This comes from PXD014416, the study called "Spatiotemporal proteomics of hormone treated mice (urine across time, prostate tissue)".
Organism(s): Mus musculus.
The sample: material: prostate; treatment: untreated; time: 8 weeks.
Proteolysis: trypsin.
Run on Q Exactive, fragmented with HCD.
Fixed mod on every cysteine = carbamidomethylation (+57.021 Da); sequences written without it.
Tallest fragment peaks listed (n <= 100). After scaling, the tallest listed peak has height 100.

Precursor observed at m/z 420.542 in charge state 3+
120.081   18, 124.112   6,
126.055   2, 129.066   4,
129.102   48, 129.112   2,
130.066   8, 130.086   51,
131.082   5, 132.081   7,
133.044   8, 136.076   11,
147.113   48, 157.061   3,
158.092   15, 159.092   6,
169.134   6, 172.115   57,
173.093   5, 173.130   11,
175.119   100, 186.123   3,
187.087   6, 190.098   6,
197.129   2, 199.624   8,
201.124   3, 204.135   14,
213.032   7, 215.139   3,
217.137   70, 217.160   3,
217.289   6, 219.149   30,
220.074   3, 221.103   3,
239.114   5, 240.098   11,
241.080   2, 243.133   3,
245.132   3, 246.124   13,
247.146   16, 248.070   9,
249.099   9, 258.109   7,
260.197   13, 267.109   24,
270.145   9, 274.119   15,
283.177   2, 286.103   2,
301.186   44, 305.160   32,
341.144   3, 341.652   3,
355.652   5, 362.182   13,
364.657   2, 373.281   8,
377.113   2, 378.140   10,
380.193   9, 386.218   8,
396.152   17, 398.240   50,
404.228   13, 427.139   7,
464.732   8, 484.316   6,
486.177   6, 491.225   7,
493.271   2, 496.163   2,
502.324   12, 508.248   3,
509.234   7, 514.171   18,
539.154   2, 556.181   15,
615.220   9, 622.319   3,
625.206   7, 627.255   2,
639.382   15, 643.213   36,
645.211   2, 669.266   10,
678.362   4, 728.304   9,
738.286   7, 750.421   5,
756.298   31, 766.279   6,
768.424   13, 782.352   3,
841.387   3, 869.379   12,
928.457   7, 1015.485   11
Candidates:
1) MLSCEHELLK: confident
Share of listed intensity explained: 34%
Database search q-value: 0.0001
Protein: Cysteine-rich secretory protein 1 (Crisp1, Q03401)
Species: Mus musculus
Neutral mass: 1258.604 Da
Order not shown by the fragments: M1-L2
Annotated peaks:
129.102,y1-H2O
130.086,y1-NH3
133.044,immonium C(cam)
147.113,y1
217.137,a2
245.132,b2
260.197,y2
362.182,int(HEL-H2O)
373.281,y3
377.113,int(SCE)
378.140,int(EHE-H2O)
380.193,int(HEL)
396.152,int(EHE)
427.139,int(CEH)
464.732,y7++
484.316,y4-H2O
502.324,y4
508.248,y8++
509.234,int(EHEL)
514.171,int(SCEH)
556.181,int(CEHE)
639.382,y5
750.421,y6-H2O
768.424,y6
928.457,y7
1015.485,y8